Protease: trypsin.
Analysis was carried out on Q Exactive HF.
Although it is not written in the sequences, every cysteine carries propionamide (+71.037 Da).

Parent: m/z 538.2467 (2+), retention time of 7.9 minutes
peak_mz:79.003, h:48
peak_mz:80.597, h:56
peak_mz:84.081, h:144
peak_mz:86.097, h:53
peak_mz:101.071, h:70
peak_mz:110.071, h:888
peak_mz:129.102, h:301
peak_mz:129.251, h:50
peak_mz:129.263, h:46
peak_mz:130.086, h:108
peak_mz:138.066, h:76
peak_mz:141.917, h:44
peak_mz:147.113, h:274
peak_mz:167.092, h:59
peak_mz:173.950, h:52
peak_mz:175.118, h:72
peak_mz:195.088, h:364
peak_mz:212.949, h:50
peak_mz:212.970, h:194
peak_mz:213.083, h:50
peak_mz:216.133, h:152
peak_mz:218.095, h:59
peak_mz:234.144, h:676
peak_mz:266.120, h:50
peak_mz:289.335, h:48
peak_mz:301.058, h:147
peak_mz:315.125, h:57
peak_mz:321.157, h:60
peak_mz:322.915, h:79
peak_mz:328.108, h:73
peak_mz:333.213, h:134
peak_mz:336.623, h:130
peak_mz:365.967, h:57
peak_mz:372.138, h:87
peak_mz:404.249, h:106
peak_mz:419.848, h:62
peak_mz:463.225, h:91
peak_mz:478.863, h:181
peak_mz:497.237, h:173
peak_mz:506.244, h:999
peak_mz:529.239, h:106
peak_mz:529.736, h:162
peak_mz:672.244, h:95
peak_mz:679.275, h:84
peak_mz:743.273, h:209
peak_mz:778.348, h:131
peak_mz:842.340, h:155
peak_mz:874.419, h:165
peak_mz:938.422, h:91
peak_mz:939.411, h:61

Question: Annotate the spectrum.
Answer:
ion	m/z
y1 +K	147.11
y2 +S	234.14
y3 +V	333.21
y4 +A	404.25
y9	938.42
b2 +HG	195.09
b6	672.24
b6²⁺	336.62
b7 +A	743.27
b7²⁺	372.14
b8 +V	842.34
y1-H2O	129.10
y1-NH3	130.09
y2-H2O	216.13
y9-CH4SO	874.42
b6-NH3²⁺	328.11
b7-CH4SO	679.28
b8-CH4SO	778.35
a2	167.09
prec-CH4SO²⁺	506.24
prec-H2O²⁺	529.24
prec-NH3²⁺	529.74
immonium K-NH3	84.08
immonium H	110.07

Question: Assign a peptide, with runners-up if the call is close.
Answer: HGSNM(+15.99)EAVSK
Chance of being right: 99%